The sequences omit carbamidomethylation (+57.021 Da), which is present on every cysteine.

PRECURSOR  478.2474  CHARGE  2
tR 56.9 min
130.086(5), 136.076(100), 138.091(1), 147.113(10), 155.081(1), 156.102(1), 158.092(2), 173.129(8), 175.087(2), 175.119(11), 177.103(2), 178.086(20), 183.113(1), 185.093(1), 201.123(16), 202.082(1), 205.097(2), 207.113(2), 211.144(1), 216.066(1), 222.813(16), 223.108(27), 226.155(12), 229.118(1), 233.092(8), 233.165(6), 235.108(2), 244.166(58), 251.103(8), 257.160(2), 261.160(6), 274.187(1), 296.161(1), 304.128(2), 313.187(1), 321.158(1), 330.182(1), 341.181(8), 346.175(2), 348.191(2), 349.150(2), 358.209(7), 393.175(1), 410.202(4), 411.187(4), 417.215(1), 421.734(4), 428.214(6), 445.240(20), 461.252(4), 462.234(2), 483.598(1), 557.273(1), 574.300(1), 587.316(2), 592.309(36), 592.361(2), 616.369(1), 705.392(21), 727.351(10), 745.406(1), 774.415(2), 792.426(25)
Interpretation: YSLFSNPK
Chance of being right: 0.99
Next best: -
PTMs: none | Elemental formula: C45H66N10O13 | Error: -0.9 ppm | Intensity explained: 79% | Bond coverage: 7 of 7 | Source protein: Esterase (KK1_032768, A0A151RSX3) | Protein positions: 293-300 | Residues the ladder does not order: none
Interpreted peaks:
mz,ion
147.113,y1
244.166,y2
358.209,y3
445.240,y4
592.309,y5
705.392,y6
792.426,y7
251.103,b2
130.086,y1-NH3
226.155,y2-H2O
341.181,y3-NH3
428.214,y4-NH3
574.300,y5-H2O
774.415,y7-H2O
233.092,b2-H2O
346.175,b3-H2O
223.108,a2
173.129,internal-SL-CO
183.113,internal-SL-H2O
201.123,internal-SL
202.082,internal-SN
207.113,internal-FS-CO
233.165,internal-LF-CO
235.108,internal-FS
261.160,internal-LF
330.182,internal-SLF-H2O
348.191,internal-SLF
349.150,internal-FSN
462.234,internal-LFSN
136.076,imm(Y)

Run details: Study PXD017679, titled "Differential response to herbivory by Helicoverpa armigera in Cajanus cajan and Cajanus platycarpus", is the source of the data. In terms of species, the sample is from Cajanus cajan. Sample details: material: leaf. Proteins were subjected to digestion with trypsin. The peptides were measured on Q Exactive HF.